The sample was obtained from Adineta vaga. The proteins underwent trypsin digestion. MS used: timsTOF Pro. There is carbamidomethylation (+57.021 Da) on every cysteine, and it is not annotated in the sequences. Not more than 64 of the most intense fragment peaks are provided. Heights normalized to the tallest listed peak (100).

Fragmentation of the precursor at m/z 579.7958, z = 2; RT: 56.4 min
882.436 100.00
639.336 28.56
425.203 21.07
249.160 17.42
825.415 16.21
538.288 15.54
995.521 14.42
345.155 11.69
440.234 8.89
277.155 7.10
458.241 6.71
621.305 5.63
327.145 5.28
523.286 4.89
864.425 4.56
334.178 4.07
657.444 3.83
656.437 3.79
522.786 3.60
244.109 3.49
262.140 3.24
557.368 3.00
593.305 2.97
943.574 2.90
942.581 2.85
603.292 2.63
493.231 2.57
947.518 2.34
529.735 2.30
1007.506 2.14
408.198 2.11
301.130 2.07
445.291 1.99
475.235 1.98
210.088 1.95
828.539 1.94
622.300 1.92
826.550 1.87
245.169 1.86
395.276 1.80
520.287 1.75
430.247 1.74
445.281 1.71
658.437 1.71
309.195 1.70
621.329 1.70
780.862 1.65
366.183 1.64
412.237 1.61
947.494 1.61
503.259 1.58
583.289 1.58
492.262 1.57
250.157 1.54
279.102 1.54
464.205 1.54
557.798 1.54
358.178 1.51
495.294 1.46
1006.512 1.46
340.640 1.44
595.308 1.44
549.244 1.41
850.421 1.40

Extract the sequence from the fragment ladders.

Converting the precursor at m/z 579.7958 (2+) to neutral mass gives 1157.577 Da.

The y-ion series, read from the C-terminus, with a start of 19.018 (water plus a proton):
y2 262.140: +243.122 = a mass that would fit D + K, or R + S
y3 425.203: +163.063 = Y
y4 538.288: +113.085 = L/I
y5 639.336: +101.048 = T
y6 825.415: +186.079 = W
y7 882.436: +57.021 = G
y8 995.521: +113.085 = L/I
End of the y ladder to MH+: 163.06 = Y

The b series is read from the N-terminus and starts from a proton (1.007):
b2 277.155: +276.148 = a mass that would fit L/I + Y
b3 334.178: +57.023 = G
b5 621.305: +287.127 = a mass that would fit M + R, or T + W

These singly charged ions give only part of the sequence: YLGWTLY[gap 243.122]. L stands for leucine or isoleucine, which have the same mass.

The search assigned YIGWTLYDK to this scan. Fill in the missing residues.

- DK: calculated 243.122, observed 243.122
Its calculated mass is 1157.576 Da, and the precursor gives 1157.577.

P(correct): 99%
Fragment matches: y2 at 262.140 | y3 at 425.203 | y4 at 538.288 | y5 at 639.336 | y6 at 825.415 | y7 at 882.436 | y8 at 995.521 | b2 at 277.155 | b3 at 334.178 | b5 at 621.305 | y5-H2O at 621.329 | y7-H2O at 864.425 | b5-H2O at 603.292 | a2 at 249.160 | a5 at 593.305 | internal GW at 244.109 | internal GWT-H2O at 327.145 | internal GWT at 345.155 | internal IGWT at 458.241 | internal TLYD at 493.231